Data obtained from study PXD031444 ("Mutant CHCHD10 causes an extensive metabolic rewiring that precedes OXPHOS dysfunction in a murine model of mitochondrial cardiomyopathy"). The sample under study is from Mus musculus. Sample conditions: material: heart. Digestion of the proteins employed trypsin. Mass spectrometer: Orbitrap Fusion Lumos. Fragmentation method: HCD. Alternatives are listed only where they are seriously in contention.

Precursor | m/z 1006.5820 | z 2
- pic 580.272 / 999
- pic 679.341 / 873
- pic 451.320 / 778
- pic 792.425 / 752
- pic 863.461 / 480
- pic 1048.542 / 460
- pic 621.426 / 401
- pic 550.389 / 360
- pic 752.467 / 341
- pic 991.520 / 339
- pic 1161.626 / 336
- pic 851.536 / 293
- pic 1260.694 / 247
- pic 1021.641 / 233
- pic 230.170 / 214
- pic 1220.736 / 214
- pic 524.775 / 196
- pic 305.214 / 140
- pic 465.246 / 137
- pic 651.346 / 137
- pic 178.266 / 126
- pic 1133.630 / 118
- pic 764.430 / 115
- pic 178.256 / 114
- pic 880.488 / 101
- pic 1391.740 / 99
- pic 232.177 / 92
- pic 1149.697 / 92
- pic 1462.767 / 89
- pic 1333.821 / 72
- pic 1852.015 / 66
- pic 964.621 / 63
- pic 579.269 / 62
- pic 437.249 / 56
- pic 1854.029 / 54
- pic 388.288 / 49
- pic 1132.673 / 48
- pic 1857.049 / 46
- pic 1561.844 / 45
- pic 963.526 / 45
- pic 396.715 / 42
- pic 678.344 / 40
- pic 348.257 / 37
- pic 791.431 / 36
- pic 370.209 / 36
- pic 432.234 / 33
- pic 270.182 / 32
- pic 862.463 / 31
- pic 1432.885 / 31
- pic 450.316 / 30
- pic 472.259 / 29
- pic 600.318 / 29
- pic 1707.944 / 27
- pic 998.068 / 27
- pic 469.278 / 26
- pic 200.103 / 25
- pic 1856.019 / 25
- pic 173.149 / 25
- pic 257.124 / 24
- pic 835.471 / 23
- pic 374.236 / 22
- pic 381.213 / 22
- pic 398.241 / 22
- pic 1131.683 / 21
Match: [TMTpro]-C[Carbamidomethyl]DVIAQGIVMAVK[TMTpro] (high, 99%)
Modified residues: a TMTpro tag on the N-terminus, carbamidomethylation on C1 and a TMTpro tag on K13
Calculated monoisotopic mass: 2011.1455 Da
Error: +1.9 ppm
Intensity explained: 84%
Protein's organism: Mus musculus
Measured neutral mass: 2011.149 Da
Peak annotations:
200.103,int. AQ
257.124,int. AQG
270.182,int. GIV
305.214,tag ion
370.209,int. IAQG
398.241,int. QGIV
437.249,a1
451.320,y1
465.246,b1
550.389,y2
580.272,b2
621.426,y3
651.346,a3
679.341,b3
752.467,y4
764.430,a4
792.425,b4
835.471,a5
851.536,y5
863.461,b5
963.526,a6
964.621,y6
991.520,b6
998.068,prec-NH3++
1021.641,y7
1048.542,b7
1132.673,y8-NH3
1133.630,a8
1149.697,y8
1161.626,b8
1220.736,y9
1260.694,b9
1333.821,y10
1391.740,b10
1432.885,y11
1462.767,b11
1561.844,b12